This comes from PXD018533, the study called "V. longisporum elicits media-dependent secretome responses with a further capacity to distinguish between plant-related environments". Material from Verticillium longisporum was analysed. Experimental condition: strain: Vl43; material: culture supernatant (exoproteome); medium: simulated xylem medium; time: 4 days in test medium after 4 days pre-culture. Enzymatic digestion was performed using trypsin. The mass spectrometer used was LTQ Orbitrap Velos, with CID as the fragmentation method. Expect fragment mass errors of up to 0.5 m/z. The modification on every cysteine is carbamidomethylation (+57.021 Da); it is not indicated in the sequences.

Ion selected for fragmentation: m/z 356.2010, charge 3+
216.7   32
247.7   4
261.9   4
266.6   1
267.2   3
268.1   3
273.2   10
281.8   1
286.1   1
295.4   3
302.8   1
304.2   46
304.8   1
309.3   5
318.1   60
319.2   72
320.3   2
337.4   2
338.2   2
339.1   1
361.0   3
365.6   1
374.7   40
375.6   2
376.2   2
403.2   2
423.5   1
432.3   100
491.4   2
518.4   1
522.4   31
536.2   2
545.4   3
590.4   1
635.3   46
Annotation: 319.2 y3 +GDK, 432.3 y4 +I, 216.7 y4^2+, 545.4 y5 +L, 273.2 y5^2+, 522.4 b5, 261.9 b5^2+, 635.3 b6 +L, 318.1 b6^2+, 374.7 b7^2+ +I, 309.3 b6-H2O^2+
Leading candidate: GHLDVLIGDK [99%]
Modifications: none
Formula: C47H79N13O15
Calculated mass: 1065.5819 Da
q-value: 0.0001
Measured neutral mass: 1065.581 Da
Order taken from the database: G1-V5, G8-K10